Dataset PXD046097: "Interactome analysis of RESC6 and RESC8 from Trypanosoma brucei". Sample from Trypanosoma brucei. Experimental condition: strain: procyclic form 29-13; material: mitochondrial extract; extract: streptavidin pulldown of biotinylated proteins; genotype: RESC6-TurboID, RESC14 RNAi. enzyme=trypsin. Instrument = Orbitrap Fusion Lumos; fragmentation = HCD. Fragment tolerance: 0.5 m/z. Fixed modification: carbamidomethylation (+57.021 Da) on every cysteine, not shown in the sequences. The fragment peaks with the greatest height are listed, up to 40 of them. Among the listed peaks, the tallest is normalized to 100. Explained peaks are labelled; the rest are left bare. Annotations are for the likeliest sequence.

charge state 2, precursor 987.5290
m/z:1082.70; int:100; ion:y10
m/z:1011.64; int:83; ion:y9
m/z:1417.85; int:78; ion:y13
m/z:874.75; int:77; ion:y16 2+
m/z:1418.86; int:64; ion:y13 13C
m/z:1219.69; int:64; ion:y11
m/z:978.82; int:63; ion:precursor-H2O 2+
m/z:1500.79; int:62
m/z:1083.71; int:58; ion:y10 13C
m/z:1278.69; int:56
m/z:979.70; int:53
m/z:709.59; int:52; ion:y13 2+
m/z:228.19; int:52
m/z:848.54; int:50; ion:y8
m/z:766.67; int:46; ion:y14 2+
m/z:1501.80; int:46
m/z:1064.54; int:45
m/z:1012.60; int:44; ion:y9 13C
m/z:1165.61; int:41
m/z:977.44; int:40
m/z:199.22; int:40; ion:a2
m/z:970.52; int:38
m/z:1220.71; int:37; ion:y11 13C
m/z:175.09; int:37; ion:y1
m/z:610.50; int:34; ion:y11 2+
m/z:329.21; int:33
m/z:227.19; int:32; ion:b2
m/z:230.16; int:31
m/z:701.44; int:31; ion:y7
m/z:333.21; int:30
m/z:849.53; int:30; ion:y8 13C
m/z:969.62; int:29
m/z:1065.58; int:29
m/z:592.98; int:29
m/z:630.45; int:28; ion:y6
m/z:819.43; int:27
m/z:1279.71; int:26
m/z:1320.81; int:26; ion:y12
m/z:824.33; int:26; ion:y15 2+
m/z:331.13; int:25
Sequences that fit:
#1 IITDNPTHAYFASLAAIR [99%]
Modifications: none
Chemical formula: C90H140N24O26
Theoretical neutral mass: 1973.0371 Da
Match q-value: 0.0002
Protein match: Uncharacterized protein (Tb11.02.4810, Q384X3)
Taxon: Trypanosoma brucei
Residues the ladder does not order: S13-I17